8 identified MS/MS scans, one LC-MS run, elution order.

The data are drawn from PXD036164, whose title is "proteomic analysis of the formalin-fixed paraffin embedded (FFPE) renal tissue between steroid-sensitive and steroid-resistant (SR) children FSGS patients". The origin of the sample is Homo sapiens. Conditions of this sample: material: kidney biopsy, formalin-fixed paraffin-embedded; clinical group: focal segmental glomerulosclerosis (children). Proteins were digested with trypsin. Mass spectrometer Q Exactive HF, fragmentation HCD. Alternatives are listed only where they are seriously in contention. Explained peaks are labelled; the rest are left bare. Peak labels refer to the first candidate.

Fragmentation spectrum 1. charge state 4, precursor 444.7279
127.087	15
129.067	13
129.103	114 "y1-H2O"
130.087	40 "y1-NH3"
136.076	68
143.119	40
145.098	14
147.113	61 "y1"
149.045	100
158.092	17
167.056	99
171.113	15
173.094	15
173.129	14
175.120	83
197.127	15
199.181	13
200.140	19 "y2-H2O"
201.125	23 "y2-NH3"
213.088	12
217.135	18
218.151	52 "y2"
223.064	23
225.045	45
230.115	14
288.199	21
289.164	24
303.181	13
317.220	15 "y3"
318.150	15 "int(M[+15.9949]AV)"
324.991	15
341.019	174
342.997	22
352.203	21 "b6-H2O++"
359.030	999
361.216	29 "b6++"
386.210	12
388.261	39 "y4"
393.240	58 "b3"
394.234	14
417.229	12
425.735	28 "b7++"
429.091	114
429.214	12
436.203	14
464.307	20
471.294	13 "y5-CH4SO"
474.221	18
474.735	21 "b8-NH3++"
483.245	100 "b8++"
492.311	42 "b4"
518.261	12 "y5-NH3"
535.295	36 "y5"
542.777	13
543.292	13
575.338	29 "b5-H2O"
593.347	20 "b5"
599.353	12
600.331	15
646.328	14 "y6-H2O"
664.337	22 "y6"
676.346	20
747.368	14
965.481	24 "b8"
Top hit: RVHVTQEDFEM[+15.9949]AVAK, very high, 99%
Matched intensity: 28%

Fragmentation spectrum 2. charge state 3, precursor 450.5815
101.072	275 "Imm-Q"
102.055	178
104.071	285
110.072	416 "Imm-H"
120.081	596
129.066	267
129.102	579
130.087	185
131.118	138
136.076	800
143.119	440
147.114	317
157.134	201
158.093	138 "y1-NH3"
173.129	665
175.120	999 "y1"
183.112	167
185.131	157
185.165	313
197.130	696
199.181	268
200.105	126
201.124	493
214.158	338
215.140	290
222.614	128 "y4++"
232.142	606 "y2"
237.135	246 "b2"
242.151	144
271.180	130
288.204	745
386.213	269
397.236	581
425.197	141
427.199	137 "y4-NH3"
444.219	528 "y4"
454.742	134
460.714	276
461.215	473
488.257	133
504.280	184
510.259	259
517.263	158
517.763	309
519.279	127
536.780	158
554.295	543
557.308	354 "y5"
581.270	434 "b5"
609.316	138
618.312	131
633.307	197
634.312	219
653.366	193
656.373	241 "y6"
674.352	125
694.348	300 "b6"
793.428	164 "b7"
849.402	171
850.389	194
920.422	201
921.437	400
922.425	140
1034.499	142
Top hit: HVTQDIVLPDGR, very high, 99%
Matched intensity: 25%

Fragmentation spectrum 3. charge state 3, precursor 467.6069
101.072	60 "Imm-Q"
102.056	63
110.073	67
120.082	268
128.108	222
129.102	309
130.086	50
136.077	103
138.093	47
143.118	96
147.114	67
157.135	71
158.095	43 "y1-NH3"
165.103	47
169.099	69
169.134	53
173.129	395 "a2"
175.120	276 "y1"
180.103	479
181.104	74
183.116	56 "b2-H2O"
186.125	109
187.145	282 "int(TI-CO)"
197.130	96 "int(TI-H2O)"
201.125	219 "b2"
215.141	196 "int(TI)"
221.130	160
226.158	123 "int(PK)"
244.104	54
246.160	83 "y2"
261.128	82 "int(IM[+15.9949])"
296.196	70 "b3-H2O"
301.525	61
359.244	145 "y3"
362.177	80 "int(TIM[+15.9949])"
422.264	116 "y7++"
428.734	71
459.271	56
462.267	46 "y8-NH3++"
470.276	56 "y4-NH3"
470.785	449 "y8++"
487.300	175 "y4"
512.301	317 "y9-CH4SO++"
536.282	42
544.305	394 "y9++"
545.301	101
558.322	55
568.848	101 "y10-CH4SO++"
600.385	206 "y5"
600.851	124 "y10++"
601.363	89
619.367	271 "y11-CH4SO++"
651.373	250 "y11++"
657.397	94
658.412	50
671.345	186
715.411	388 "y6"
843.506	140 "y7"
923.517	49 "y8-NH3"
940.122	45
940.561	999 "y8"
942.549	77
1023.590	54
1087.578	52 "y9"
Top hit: VTIM[+15.9949]PKDIQLAR, very high, 99%
Matched intensity: 65%

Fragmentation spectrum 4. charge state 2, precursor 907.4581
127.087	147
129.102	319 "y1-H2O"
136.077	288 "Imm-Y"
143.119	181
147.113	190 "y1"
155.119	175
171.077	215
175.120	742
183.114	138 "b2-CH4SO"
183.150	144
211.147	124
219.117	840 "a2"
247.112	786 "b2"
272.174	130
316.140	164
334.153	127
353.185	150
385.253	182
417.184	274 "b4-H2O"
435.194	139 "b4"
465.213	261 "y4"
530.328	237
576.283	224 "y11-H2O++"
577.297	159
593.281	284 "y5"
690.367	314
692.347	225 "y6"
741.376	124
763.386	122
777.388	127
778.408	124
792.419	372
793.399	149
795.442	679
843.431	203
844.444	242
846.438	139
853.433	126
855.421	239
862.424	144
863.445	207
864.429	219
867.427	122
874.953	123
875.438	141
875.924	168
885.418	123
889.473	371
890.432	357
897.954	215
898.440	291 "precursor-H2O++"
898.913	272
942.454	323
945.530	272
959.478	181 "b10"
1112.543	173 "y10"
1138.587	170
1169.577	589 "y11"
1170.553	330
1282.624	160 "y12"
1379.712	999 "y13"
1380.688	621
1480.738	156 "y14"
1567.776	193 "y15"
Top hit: M[+15.9949]VSTPIGGLSYVQGC[+57.0215]TK, very high, 99%
Matched intensity: 40%

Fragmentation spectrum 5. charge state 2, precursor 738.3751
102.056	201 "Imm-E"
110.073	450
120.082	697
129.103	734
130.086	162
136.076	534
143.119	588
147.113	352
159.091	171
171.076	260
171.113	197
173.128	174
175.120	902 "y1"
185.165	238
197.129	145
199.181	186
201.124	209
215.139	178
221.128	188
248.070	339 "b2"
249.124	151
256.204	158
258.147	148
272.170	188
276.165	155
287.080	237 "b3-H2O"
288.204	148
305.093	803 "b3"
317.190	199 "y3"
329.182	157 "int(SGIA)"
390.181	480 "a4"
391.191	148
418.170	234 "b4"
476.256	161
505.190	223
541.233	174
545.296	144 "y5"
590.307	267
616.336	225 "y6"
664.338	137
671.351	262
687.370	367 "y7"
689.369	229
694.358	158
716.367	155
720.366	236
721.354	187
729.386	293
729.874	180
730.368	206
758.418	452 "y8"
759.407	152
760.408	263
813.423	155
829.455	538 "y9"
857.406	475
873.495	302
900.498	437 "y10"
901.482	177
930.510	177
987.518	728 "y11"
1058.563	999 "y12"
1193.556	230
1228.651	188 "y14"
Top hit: C[+57.0215]SGIASAAAAAVEAAR, very high, 99%
Matched intensity: 40%

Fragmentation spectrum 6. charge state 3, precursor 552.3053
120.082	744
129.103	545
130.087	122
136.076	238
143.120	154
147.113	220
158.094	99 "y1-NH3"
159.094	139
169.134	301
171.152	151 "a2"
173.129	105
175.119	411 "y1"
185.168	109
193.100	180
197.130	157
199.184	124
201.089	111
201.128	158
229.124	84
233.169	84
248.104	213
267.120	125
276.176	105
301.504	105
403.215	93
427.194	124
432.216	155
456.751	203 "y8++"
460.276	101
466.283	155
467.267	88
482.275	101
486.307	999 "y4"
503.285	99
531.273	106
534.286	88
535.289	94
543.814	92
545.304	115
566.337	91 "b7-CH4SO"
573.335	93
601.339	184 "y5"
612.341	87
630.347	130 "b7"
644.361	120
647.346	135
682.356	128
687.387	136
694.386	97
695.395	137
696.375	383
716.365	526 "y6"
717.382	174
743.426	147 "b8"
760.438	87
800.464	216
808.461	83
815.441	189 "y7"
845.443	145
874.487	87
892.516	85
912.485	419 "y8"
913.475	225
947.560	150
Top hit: VVGM[+15.9949]VGALPVDDPTLR, high, 90%
Matched intensity: 30%

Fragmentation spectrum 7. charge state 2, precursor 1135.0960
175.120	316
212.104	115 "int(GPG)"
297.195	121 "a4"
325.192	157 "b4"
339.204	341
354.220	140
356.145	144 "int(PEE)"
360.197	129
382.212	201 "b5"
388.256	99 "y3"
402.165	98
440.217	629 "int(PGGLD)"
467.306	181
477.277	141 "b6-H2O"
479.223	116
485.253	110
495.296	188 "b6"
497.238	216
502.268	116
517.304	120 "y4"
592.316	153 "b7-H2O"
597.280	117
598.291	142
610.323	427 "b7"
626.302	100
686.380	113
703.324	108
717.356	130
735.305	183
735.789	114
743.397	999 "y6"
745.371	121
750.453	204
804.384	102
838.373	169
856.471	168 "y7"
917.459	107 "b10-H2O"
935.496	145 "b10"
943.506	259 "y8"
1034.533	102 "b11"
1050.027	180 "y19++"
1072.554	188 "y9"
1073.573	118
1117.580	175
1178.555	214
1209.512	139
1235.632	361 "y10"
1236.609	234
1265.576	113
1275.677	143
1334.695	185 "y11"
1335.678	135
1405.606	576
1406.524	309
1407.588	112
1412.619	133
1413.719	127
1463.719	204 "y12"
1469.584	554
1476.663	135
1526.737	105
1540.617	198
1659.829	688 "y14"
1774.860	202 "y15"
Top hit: LGPGGLDPVEVYESLPEELQK, very high, 99%
Matched intensity: 48%

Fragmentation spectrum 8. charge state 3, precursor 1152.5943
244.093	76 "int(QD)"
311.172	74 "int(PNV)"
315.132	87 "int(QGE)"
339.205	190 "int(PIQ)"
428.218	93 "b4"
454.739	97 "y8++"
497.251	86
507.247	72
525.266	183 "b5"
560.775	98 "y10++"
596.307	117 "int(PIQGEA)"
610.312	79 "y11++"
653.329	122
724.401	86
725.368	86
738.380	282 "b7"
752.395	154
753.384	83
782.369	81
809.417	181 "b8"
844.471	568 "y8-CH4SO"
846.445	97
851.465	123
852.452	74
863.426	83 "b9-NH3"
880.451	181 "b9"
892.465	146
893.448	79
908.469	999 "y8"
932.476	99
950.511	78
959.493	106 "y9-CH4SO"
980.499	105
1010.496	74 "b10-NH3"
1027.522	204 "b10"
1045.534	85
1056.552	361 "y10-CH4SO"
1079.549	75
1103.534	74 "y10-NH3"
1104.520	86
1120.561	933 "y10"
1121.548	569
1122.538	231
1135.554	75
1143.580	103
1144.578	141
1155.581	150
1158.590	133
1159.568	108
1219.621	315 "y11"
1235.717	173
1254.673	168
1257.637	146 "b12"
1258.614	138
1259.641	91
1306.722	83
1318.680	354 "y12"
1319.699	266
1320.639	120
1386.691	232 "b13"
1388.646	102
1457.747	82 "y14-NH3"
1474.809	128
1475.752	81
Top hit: ALQDPNVAAFMVEPIQGEAGVVVPDPGYLM[+15.9949]GVR, high, 90%
Matched intensity: 57%